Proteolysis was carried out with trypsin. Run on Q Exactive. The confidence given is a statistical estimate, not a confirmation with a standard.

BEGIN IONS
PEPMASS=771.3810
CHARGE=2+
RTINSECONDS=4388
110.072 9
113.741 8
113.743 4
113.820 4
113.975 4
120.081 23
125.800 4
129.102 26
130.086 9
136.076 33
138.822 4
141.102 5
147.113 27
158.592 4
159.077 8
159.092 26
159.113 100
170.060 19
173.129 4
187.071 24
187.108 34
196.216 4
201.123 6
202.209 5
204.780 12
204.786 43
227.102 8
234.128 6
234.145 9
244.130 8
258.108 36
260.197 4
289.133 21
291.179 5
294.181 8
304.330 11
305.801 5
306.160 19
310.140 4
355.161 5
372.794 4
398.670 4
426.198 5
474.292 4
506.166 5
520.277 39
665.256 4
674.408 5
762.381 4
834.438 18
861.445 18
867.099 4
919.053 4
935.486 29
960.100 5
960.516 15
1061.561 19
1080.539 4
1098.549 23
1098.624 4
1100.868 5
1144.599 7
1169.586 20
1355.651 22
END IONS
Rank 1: WFM(+15.99)TVVNQPEFK
Confidence: 0.99
Mods: oxidation on M3
Error: +5.8 ppm
Explained intensity: 28%
Bond coverage: 7 of 11
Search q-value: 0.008
Annotation: 120.081 = imm. F, 129.102 = y1-H2O, 130.086 = y1-NH3, 147.113 = y1, 159.092 = imm. W, 294.181 = y2, 306.160 = a2, 355.161 = internal QPE, 520.277 = y4, 762.381 = y6, 861.445 = y7, 960.516 = y8, 1061.561 = y9, 1144.599 = y10-CH4SO